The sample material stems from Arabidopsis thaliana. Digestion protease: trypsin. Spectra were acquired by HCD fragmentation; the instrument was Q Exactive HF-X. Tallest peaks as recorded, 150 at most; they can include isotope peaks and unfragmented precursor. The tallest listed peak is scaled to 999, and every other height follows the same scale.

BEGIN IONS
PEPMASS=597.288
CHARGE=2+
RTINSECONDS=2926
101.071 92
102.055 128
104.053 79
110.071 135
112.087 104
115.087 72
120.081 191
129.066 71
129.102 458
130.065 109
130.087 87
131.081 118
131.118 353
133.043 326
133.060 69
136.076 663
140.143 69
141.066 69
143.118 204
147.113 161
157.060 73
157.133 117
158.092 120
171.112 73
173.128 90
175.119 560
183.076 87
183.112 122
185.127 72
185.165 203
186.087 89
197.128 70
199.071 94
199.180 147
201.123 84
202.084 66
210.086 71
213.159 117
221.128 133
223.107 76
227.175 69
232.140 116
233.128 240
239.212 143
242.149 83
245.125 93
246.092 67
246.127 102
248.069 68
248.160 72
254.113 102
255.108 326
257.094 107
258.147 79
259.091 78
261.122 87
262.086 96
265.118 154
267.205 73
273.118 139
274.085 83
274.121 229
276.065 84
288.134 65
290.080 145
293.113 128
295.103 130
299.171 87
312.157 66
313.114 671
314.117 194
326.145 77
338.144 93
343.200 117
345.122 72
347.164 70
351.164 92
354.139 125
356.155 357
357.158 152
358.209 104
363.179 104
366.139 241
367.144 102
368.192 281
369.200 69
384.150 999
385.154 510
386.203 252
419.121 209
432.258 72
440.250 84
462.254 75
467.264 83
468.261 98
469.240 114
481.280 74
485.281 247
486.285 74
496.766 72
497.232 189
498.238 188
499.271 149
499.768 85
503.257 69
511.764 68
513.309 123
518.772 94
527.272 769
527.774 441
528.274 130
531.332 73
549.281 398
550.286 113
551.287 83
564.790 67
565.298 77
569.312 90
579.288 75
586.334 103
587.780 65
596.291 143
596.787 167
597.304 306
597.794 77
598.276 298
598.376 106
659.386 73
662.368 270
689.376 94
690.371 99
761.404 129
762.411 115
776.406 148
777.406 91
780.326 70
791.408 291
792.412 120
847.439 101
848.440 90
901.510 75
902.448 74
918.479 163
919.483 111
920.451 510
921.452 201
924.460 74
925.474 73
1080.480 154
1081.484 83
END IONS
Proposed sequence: IC(cam)EEISVMGR (0.99)
Intensity explained: 18%; Order taken from the database: S6-V7
Ions assigned: 175.12 = y1, 920.45 = y8, 549.28 = y5, 133.04 = imm C(cam), 791.41 = y7, 662.37 = y6, 274.12 = b2, 921.45 = y8 iso1, 1080.48 = y9, 102.06 = imm E, 792.41 = y7 iso1, 158.09 = y1-NH3, 232.14 = y2, 550.29 = y5 iso1, 363.18 = y3, 112.09 = imm R-NH3, 246.13 = a2, 1081.48 = y9 iso1, 551.29 = y5 iso2, 104.05 = imm M, 902.45 = y8-H2O